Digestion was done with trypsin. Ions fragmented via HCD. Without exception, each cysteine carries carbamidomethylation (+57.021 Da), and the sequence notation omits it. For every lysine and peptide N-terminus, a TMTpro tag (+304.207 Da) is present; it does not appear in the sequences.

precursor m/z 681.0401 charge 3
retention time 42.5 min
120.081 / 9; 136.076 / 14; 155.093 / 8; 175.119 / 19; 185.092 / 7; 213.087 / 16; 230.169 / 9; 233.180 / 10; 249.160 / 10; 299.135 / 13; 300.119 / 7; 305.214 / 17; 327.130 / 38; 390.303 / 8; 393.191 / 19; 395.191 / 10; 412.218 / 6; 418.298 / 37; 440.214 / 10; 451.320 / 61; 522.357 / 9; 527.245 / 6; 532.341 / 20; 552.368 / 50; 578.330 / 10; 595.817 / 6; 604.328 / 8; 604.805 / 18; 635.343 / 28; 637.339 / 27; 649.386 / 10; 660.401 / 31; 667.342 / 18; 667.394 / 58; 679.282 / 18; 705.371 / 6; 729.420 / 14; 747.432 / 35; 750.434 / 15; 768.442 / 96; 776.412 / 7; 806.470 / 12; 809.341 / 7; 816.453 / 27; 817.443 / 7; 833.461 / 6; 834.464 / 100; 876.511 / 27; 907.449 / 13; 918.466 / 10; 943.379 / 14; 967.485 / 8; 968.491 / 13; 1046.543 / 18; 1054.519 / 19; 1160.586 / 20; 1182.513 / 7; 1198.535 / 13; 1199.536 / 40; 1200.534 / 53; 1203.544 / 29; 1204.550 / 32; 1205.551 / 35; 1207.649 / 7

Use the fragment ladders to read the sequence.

For precursor m/z 681.0401 and charge 3+: neutral mass 2040.098 Da.

y ladder (C-terminus first), start = water + proton (19.018):
y1 451.320: +432.302 = K(+304.21)
y2 552.368: +101.048 = T
y3 667.394: +115.026 = D
y4 768.442: +101.048 = T
y ion 1207.649: +439.207 = a gap (residues unknown)
From the final y ion to the full peptide (MH+): 833.46 = a gap (residues unknown)

Starting from a proton (1.007), the b series reads from the N-terminus:
b1 418.298: +417.291 = L/I with the terminal +304.21
b2 532.341: +114.043 = N
b3 660.401: +128.060 = Q
b4 747.432: +87.031 = S
b5 834.464: +87.032 = S
b7 1046.543: +212.079 = a gap that could be D + P
b8 1160.586: +114.043 = N

Between the cleavages of b 1160.586 and y 768.442, by the precursor mass: 113.09 = L/I

These steps get as far as LNQSS[212.079]NLTDTK, leaving the gaps open. L stands for leucine or isoleucine, which have the same mass.

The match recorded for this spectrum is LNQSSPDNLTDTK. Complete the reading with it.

212.079: PD, 212.080 by calculation
Whole peptide: calculated 2040.098 Da, measured 2040.098.

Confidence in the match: 99%
Peak annotations:
m/z 185.092: int(SP)
m/z 213.087: int(PD)
m/z 300.119: int(SPD)
m/z 305.214: whole tag
m/z 327.130: int(PDN)
m/z 390.303: a1
m/z 418.298: b1
m/z 440.214: int(PDNL)
m/z 451.320: y1
m/z 532.341: b2
m/z 552.368: y2
m/z 595.817: y8-NH3++
m/z 604.328: y8++
m/z 649.386: y3-H2O
m/z 660.401: b3
m/z 667.394: y3
m/z 729.420: b4-H2O
m/z 747.432: b4
m/z 750.434: y4-H2O
m/z 768.442: y4
m/z 806.470: a5
m/z 816.453: b5-H2O
m/z 817.443: b5-NH3
m/z 834.464: b5
m/z 1046.543: b7
m/z 1160.586: b8
m/z 1207.649: y8